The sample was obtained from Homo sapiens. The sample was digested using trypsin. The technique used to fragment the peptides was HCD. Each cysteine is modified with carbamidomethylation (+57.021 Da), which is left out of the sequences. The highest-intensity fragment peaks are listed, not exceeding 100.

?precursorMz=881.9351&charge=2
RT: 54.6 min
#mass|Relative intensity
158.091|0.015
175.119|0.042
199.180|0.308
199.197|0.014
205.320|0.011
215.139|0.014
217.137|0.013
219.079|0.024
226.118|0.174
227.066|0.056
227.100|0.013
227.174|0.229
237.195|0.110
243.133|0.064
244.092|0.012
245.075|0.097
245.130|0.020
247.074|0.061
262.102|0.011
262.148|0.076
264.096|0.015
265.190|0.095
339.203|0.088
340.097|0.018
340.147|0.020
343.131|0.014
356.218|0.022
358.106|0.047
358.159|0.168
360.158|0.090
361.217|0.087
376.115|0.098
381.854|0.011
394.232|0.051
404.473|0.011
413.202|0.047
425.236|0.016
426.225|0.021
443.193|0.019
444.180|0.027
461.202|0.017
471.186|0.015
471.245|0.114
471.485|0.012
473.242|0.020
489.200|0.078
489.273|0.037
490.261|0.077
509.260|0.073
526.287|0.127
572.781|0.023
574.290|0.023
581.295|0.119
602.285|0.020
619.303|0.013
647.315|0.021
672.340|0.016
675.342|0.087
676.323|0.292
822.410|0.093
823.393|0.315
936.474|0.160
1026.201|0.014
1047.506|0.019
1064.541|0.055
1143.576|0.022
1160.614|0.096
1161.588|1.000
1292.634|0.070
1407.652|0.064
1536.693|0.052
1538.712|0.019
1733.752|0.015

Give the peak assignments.
y(1) at 175.12 | y(2) at 262.15 | y(3) at 361.22 | y(4) at 490.26 | y(5) at 619.30 | y(6) at 676.32 | y(7) at 823.39 | y(8) at 936.47 | y(9) at 1064.54 | y(10) at 1161.59 | y(10) 2+ at 581.30 | y(11) at 1292.63 | y(12) at 1407.65 | y(13) at 1536.69 | b(2) at 227.17 | b(3) at 356.22 | b(4) at 471.25 | b(5) at 602.29 | y(1)-NH3 at 158.09 | y(9)-NH3 at 1047.51 | y(10)-H2O at 1143.58 | y(10)-NH3 2+ at 572.78 | a(2) at 199.18 | a(5) at 574.29 | internal LE-CO at 215.14 | internal DM-CO at 219.08 | internal PQ at 226.12 | internal ED-H2O at 227.07 | internal LE at 243.13 | internal ED at 245.08 | internal DM at 247.07 | internal PQI at 339.20 | internal LED-H2O at 340.15 | internal EDM-H2O at 358.11 | internal LED at 358.16 | internal EDM at 376.12 | internal LEDM at 489.20

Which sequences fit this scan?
{"LLEDMPQIFGEQ[Deamidated]VSR": "almost certain, 99%"}

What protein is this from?
BTB/POZ domain-containing protein KCTD14 (KCTD14, Q9BQ13), residues 121 to 135.